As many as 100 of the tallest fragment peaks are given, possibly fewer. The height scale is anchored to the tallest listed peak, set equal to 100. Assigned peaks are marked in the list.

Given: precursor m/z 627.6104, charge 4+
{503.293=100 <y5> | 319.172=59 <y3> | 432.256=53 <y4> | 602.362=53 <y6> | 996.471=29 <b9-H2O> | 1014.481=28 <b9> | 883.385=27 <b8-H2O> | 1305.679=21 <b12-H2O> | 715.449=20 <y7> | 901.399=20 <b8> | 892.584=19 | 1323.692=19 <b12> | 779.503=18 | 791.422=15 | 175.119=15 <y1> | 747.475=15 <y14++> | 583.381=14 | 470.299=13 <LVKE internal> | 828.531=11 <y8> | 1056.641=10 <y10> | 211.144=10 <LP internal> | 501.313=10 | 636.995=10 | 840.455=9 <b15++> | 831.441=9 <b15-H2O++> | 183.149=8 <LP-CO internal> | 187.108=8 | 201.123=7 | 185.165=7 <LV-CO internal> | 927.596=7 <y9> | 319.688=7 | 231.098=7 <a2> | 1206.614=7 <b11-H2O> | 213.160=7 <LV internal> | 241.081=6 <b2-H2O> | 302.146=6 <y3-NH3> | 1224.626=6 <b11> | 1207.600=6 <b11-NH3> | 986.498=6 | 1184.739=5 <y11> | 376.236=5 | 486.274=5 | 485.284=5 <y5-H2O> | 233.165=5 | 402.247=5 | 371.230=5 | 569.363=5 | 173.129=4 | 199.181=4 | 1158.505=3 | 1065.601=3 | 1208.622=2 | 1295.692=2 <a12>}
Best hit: EEATRQGELPLVKEVLLVALGSR [almost certain, 99%]
Chemical formula: C110H191N31O35 | Theoretical neutral mass: 2506.4119 Da | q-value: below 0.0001 | Protein match: Cleavage and polyadenylation specificity factor subunit 1 (Cpsf1, Q9EPU4) | Protein positions: 833-855 | Taxon: Mus musculus | Neutral mass: 2506.412 Da | Stretches of unproven order: E1-E8, P10-L11, G21-S22

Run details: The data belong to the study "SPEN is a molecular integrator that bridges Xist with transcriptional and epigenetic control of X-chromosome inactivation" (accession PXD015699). Sample origin: Mus musculus. The enzyme used for digestion was trypsin. Mass spectrometer: Q Exactive HF-X. Fragmentation method: HCD.